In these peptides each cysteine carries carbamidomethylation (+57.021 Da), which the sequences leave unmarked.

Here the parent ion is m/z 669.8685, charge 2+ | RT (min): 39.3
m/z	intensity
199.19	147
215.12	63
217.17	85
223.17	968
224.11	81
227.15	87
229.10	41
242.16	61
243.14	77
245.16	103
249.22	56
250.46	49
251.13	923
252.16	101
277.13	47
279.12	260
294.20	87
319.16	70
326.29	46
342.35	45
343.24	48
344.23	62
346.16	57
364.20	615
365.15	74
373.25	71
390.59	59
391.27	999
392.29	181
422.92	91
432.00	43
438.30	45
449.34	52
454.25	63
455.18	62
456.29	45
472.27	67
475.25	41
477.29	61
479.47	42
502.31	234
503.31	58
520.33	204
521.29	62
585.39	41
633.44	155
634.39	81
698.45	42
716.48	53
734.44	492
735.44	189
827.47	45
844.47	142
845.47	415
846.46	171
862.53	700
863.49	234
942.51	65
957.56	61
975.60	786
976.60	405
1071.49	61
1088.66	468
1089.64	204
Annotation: a2 at 223.17 | b2 at 251.13 | y2-NH3 at 277.13 | y2 at 294.20 | b3-H2O at 346.16 | b3 at 364.20 | b3 13C at 365.15 | y3-H2O at 373.25 | y3 at 391.27 | y3 13C at 392.29 | y7-H2O^2 at 422.92 | a4 at 449.34 | b4 at 477.29 | y4-H2O at 502.31 | y4 at 520.33 | y4 13C at 521.29 | y5 at 633.44 | y5 13C at 634.39 | y6-H2O at 716.48 | y6 at 734.44 | y6 13C at 735.44 | y7-H2O at 844.47 | y7-NH3 at 845.47 | y7-NH3 13C at 846.46 | y7 at 862.53 | y7 13C at 863.49 | y8-H2O at 957.56 | y8 at 975.60 | y8 13C at 976.60 | y9 at 1088.66 | y9 13C at 1089.64
Putative peptide: SYLLQTLEPFK 0.99
Mods: none
Elemental formula: C64H99N13O18
Calculated monoisotopic mass: 1337.7231 Da
Mass error: -0.5 ppm
Intensity explained: 80%
Backbone bonds with an ion: 8 of 10

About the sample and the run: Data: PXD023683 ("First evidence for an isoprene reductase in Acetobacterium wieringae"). Experimental condition: organism: enrichment culture (Acetobacterium wieringae and Comamonas sp.); material: cells; medium: H2/bicarbonate minimal medium; treatment: isoprene; time: 10 days. Digest: trypsin. Data were collected with HCD fragmentation on Orbitrap Fusion Lumos. MS2 resolution: low (0.5 m/z tolerance).